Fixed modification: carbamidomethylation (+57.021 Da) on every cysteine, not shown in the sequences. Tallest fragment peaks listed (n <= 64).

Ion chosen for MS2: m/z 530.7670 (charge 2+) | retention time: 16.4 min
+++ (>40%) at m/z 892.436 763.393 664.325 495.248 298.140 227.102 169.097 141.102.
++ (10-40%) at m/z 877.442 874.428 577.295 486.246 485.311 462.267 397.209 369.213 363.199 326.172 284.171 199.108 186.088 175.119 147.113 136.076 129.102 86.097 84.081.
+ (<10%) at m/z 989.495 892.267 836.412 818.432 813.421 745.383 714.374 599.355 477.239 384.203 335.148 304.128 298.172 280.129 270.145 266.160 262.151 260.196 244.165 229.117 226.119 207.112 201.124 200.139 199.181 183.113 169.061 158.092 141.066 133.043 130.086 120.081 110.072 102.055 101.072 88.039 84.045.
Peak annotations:
* 84.045 = imm. E-H2O
* 88.039 = imm. D
* 102.055 = imm. E
* 141.102 = a2
* 158.092 = y1-NH3
* 169.097 = b2
* 175.119 = y1
* 183.113 = int(VT-H2O)
* 199.108 = int(PE-CO)
* 201.124 = int(VT)
* 227.102 = int(PE)
* 229.117 = int(EV)
* 262.151 = y2
* 270.145 = a3
* 280.129 = b3-H2O
* 298.140 = b3
* 326.172 = int(PEV)
* 363.199 = y3
* 369.213 = a4
* 397.209 = b4
* 462.267 = y4
* 486.246 = y9-H2O++
* 495.248 = y9++
* 577.295 = y5
* 664.325 = y6
* 745.383 = y7-H2O
* 763.393 = y7
* 874.428 = y8-H2O
* 892.436 = y8
* 989.495 = y9
Call: APEVSDVTSR - 99%
Modified residues: none
Molecular formula: C43H73N13O18
Calculated monoisotopic mass: 1059.5197 Da
Precursor mass error: -0.2 ppm
Intensity explained: 74%
Backbone bonds with an ion: 9 of 9
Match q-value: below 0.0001
Organism: Nezara viridula
Precursor neutral mass: 1059.519 Da

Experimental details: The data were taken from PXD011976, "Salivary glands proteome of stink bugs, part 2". The analysed material came from Nezara viridula. Experimental condition: material: salivary glands; sex and stage: mature female; extract: soluble protein extract, trypsin digest. Digest: trypsin. Instrument: Q Exactive Plus.